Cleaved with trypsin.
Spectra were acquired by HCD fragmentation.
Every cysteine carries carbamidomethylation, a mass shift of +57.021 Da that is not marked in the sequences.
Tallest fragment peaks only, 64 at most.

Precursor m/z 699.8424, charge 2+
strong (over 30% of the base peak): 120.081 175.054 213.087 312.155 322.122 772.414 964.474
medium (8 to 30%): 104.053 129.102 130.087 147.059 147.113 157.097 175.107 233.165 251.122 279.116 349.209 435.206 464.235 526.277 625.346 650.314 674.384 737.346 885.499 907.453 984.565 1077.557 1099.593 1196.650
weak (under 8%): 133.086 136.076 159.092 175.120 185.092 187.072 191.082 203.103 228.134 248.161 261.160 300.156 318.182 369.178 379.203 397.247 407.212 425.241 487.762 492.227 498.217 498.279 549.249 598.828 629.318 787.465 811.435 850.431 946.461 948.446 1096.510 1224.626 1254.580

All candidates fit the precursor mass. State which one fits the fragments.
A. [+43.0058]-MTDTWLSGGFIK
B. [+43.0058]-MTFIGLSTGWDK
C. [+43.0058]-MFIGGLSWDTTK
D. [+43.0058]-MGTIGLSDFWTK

Choose C, [+43.0058]-MFIGGLSWDTTK. Match counts for b and y ions: 3 for A, 3 for B, 17 for C and 4 for D.

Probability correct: 0.99
Assignments:
Imm-M 104.053
Imm-F 120.081
y1-H2O 129.102
y1-NH3 130.087
a1 147.059
y1 147.113
Imm-W 159.092
b1 175.054
int(TT-CO) 175.107
int(TT-H2O) 185.092
int(TT) 203.103
int(IGG) 228.134
int(FI-CO) 233.165
y2 248.161
int(FI) 261.160
int(FIG) 318.182
b2 322.122
y3 349.209
y6 2+ 369.178
a3 407.212
b3 435.206
y4 464.235
b4 492.227
b5 549.249
y5 650.314
y6 737.346
y7 850.431
y8 907.453
y9-H2O 946.461
y9 964.474
y10 1077.557
y11 1224.626